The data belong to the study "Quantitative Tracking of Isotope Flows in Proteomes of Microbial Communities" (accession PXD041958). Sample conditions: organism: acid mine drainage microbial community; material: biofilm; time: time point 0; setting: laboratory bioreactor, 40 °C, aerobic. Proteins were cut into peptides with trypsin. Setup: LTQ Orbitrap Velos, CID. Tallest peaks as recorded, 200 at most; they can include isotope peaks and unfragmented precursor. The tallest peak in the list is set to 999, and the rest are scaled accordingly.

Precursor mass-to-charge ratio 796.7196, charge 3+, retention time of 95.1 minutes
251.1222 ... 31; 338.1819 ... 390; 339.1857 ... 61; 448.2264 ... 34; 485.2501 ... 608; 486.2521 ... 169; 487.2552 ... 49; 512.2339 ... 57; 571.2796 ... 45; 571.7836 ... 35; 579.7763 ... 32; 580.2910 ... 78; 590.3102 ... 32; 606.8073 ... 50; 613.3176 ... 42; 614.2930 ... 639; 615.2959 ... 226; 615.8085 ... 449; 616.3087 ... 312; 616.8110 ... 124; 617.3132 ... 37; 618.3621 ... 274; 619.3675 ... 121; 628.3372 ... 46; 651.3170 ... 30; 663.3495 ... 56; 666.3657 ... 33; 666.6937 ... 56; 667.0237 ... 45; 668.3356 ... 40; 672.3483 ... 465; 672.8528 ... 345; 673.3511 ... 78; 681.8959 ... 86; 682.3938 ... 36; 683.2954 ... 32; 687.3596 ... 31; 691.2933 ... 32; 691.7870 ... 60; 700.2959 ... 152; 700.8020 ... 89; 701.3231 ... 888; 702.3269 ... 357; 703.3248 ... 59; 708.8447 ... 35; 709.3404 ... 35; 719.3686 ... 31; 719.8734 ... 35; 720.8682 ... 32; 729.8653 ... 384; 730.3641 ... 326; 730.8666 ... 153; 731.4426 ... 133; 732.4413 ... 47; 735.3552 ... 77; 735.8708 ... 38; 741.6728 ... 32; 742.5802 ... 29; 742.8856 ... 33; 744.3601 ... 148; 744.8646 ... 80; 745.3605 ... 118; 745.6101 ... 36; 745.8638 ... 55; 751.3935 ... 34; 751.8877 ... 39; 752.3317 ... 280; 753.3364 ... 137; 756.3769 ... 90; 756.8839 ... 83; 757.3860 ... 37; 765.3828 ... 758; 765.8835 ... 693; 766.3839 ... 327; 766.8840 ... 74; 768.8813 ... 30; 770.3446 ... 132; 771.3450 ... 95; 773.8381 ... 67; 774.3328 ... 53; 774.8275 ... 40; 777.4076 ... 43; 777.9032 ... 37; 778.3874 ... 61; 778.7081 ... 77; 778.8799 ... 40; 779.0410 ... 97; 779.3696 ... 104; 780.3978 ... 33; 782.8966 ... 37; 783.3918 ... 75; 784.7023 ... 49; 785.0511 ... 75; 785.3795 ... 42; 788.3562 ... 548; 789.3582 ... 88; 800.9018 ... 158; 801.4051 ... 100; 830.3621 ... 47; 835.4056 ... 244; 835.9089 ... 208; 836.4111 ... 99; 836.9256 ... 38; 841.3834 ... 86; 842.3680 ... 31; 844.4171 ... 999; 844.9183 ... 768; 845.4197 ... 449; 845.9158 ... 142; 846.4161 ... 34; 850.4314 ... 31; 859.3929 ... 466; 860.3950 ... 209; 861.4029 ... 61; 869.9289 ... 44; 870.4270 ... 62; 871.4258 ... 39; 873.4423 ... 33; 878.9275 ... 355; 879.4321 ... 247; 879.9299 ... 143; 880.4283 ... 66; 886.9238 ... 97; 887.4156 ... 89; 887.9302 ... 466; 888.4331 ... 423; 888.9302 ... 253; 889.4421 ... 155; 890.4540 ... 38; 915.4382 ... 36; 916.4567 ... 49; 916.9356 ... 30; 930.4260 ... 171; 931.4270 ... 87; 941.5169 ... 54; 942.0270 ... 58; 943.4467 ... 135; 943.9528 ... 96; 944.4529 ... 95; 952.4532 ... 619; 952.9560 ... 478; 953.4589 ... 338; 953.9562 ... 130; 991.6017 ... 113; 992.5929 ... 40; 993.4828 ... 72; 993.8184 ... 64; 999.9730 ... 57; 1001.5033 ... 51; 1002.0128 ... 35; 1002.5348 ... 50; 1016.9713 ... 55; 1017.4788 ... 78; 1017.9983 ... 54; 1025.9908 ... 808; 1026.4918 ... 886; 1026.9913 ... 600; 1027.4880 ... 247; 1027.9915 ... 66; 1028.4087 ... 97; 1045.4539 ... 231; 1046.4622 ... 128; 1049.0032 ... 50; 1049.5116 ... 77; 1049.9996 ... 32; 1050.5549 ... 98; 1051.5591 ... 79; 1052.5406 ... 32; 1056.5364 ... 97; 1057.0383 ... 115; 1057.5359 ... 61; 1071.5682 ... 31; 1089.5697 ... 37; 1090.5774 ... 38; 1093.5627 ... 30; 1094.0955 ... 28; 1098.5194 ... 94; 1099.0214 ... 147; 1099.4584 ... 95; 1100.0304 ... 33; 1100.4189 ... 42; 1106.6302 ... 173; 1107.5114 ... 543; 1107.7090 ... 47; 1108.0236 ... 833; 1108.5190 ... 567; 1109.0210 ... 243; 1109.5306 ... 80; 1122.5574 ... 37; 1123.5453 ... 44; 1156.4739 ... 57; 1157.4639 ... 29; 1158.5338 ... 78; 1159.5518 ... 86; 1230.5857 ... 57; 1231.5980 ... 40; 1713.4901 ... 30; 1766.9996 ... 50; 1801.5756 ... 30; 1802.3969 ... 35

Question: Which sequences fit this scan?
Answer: AGYRPGEEVSLALDAASSEFYR (0.99)

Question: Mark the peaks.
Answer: 338.1819 (y2), 339.1857 (y2+i), 448.2264 (b4), 485.2501 (y3), 486.2521 (y3+i), 487.2552 (y3+2i), 512.2339 (internal PGEEV), 571.2796 (b11-H2O(2+)), 571.7836 (b11-H2O(2+)+i), 579.7763 (y10(2+)), 580.2910 (b11(2+)), 606.8073 (b12-H2O(2+)), 614.2930 (y4), 615.2959 (y4+i), 615.8085 (b12(2+)), 616.3087 (b12(2+)+i), 616.8110 (b12(2+)+2i), 617.3132 (b12(2+)+3i), 663.3495 (b13-H2O(2+)), 672.3483 (b13(2+)), 672.8528 (b13(2+)+i), 673.3511 (b13(2+)+2i), 701.3231 (y5), 702.3269 (y5+i), 703.3248 (y5+2i), 729.8653 (b14(2+)), 730.3641 (b14(2+)+i), 730.8666 (b14(2+)+2i), 756.3769 (b15-H2O(2+)), 756.8839 (b15-H2O(2+)+i), 757.3860 (b15-H2O(2+)+2i), 765.3828 (b15(2+)), 765.8835 (b15(2+)+i), 766.3839 (b15(2+)+2i), 766.8840 (b15(2+)+3i), 770.3446 (y6-H2O), 771.3450 (y6-H2O+i), 788.3562 (y6), 789.3582 (y6+i), 800.9018 (b16(2+)), 801.4051 (b16(2+)+i), 835.4056 (b17-H2O(2+)), 835.9089 (b17-H2O(2+)+i), 836.4111 (b17-H2O(2+)+2i), 841.3834 (y7-H2O), 842.3680 (b8-H2O), 844.4171 (b17(2+)), 844.9183 (b17(2+)+i), 845.4197 (b17(2+)+2i), 845.9158 (b17(2+)+3i), 859.3929 (y7), 860.3950 (y7+i), 861.4029 (y7+2i), 878.9275 (b18-H2O(2+)), 879.4321 (b18-H2O(2+)+i), 879.9299 (b18-H2O(2+)+2i), 880.4283 (b18-H2O(2+)+3i), 887.9302 (b18(2+)), 888.4331 (b18(2+)+i), 888.9302 (b18(2+)+2i), 930.4260 (y8), 931.4270 (y8+i), 943.4467 (b19-H2O(2+)), 943.9528 (b19-H2O(2+)+i), 944.4529 (b19-H2O(2+)+2i), 952.4532 (b19(2+)), 952.9560 (b19(2+)+i), 953.4589 (b19(2+)+2i), 953.9562 (b19(2+)+3i), 1016.9713 (b20-H2O(2+)), 1017.4788 (b20-NH3(2+)), 1025.9908 (b20(2+)), 1026.4918 (b20(2+)+i), 1026.9913 (b20(2+)+2i), 1027.4880 (b20(2+)+3i), 1045.4539 (y9), 1046.4622 (y9+i), 1049.0032 (y19(2+)), 1049.5116 (y19(2+)+i), 1098.5194 (b21-H2O(2+)), 1099.0214 (b21-NH3(2+)), 1107.5114 (b21(2+)), 1158.5338 (y10)